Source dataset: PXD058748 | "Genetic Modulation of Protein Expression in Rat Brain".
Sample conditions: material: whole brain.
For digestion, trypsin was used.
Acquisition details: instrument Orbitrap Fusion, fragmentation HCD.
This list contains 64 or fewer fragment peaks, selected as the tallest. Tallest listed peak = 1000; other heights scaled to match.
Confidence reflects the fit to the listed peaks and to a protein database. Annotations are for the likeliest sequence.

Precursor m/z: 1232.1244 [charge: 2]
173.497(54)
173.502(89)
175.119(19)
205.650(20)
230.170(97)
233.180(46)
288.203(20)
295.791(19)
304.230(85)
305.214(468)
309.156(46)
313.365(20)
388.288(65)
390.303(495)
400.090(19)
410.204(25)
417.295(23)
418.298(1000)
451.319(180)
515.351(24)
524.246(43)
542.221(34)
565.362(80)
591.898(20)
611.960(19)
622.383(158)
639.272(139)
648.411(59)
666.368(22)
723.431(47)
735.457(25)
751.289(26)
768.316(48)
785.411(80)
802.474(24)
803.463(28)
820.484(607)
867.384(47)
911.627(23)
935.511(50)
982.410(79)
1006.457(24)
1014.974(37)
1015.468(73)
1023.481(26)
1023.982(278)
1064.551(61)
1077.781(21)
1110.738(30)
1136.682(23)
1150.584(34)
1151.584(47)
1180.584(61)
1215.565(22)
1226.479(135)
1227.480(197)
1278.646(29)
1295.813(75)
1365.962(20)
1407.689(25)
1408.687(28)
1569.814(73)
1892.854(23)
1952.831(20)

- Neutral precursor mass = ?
  2462.234 Da, the result of (m/z minus 1.00728) times 2.

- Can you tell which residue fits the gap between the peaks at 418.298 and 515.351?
  Difference 97.053, in line with proline (P) (residue mass 97.053).

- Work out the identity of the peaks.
  451.319  y(1)
565.362  y(2)
622.383  y(3)
723.431  y(4)
820.484  y(5)
935.511  y(6)
1064.551  y(7)
1278.646  y(9)
1407.689  y(10)
1023.481  y(16)^2
418.298  b(1)
515.351  b(2)
802.474  y(5)-H2O
803.463  y(5)-NH3
1014.974  y(16)-NH3^2
390.303  a(1)
309.156  int PPN
410.204  int PPNT
524.246  int PPNTN
542.221  int PNTND
639.272  int PPNTND
305.214  cleaved tag
1015.468  y(16)-NH3^2 isotope
1408.687  y(10) isotope

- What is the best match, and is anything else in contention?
  (+304.21)-LPPNTNDEVDEDPTGNK(+304.21)
Confidence in the match: confident, 99%

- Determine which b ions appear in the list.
  b1 and b2.